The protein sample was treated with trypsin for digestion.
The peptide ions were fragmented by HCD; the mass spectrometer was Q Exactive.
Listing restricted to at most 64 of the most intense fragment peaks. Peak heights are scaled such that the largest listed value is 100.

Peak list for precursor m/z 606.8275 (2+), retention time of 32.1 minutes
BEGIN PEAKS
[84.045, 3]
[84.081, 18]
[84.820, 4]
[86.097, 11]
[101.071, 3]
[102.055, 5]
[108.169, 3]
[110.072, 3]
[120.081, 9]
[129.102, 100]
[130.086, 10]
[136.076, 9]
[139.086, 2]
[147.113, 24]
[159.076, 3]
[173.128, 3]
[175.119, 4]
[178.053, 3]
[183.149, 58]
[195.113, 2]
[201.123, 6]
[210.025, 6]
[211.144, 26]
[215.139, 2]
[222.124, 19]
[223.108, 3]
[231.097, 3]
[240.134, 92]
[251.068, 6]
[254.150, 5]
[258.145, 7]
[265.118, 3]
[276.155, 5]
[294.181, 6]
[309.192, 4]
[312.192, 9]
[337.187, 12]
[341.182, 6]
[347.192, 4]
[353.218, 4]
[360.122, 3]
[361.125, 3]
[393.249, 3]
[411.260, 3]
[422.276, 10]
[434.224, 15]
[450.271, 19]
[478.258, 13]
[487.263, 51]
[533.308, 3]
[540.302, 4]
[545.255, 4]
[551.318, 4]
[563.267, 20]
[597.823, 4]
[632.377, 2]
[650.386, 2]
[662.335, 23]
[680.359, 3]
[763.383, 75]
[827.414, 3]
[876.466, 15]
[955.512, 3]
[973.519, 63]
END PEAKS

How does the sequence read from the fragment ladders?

Precursor: m/z 606.8275; charge: 2+; neutral mass: 1211.640 Da.

y fragments, read from the C-terminus, starting with one water and one proton (19.018):
y1 147.113: +128.095 = K
y2 276.155: +129.042 = E
y3 347.192: +71.037 = A
y4 434.224: +87.032 = S
y5 563.267: +129.043 = E
y6 662.335: +99.068 = V
y7 763.383: +101.048 = T
y8 876.466: +113.083 = L/I
y9 973.519: +97.053 = P
From the last y ion up to MH+: 239.13 = a gap that this step does not resolve

b fragments, read from the N-terminus, starting with one proton (1.007):
b(n) 240.134: +239.127 = a gap that this step does not resolve
b(n) 337.187: +97.053 = P
b(n) 450.271: +113.084 = L/I
b(n) 551.318: +101.047 = T
b(n) 650.386: +99.068 = V

Together the steps give <gap 239.127>PLTVESAEK, with each open stretch written as its mass. I and L are not distinguished.

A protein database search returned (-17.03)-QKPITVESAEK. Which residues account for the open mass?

Gap 239.127 -> (-17.03)-QK (239.127)
Calculated mass 1211.640 Da; observed 1211.640 Da.

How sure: 0.99
Peak annotations:
| m/z | ion |
|---|---|
| 84.045 | a_1 |
| 84.081 | K-NH3 immonium |
| 86.097 | L/I immonium |
| 101.071 | Q immonium |
| 102.055 | E immonium |
| 129.102 | y_1-H2O |
| 130.086 | y_1-NH3 |
| 147.113 | y_1 |
| 159.076 | internal SA |
| 173.128 | internal TV-CO |
| 183.149 | internal PI-CO |
| 201.123 | internal TV |
| 211.144 | internal PI |
| 215.139 | internal IT |
| 222.124 | b_2-H2O |
| 223.108 | b_2-NH3 |
| 240.134 | b_2 |
| 258.145 | y_2-H2O |
| 276.155 | y_2 |
| 294.181 | internal PIT-H2O |
| 309.192 | a_3 |
| 312.192 | internal PIT |
| 337.187 | b_3 |
| 347.192 | y_3 |
| 411.260 | internal PITV |
| 422.276 | a_4 |
| 434.224 | y_4 |
| 450.271 | b_4 |
| 478.258 | y_9-H2O^2+ |
| 487.263 | y_9^2+ |
| 533.308 | b_5-H2O |
| 540.302 | internal PITVE |
| 545.255 | y_5-H2O |
| 551.318 | b_5 |
| 563.267 | y_5 |
| 597.823 | p-H2O^2+ |
| 632.377 | b_6-H2O |
| 650.386 | b_6 |
| 662.335 | y_6 |
| 763.383 | y_7 |
| 876.466 | y_8 |
| 955.512 | y_9-H2O |
| 973.519 | y_9 |